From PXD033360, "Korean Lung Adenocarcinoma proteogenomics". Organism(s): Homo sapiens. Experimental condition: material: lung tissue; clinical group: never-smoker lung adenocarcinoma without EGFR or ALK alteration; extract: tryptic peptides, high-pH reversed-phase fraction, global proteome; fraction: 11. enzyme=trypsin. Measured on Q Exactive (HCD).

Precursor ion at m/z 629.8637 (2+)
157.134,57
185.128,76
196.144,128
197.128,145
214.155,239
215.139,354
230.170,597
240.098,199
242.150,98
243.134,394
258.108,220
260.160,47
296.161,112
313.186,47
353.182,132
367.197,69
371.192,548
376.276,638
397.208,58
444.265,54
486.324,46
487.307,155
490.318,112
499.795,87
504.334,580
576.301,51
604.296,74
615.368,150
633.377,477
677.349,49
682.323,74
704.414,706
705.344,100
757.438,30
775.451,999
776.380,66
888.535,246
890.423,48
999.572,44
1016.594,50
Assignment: LEQIAAEQK(tmt)
Probability correct: 99%
PTMs: a TMT 6/10/11-plex tag on K9; Intensity explained: 86%; Bonds covered: 7 of 8; Protein match: RNA-binding protein Raly (RALY, Q9UKM9); Organism: Homo sapiens; Precursor neutral mass: 1257.713 Da; Order taken from the database: L1-E2
What each peak is:
- y1, 376.28
- y2, 504.33
- y3, 633.38
- y4, 704.41
- y5, 775.45
- y6, 888.54
- y7, 1016.59
- b2, 243.13
- b3, 371.19
- y2-18, 486.32
- y2-17, 487.31
- y3-18, 615.37
- y5-18, 757.44
- y7-17, 999.57
- y7-18^2, 499.80
- b3-18, 353.18
- a2, 215.14
- int IA-28, 157.13
- int IA, 185.13
- int QI-28, 214.16
- int EQ-18, 240.10
- int QI, 242.15
- int EQ, 258.11
- int QIA, 313.19
- cleaved tag, 230.17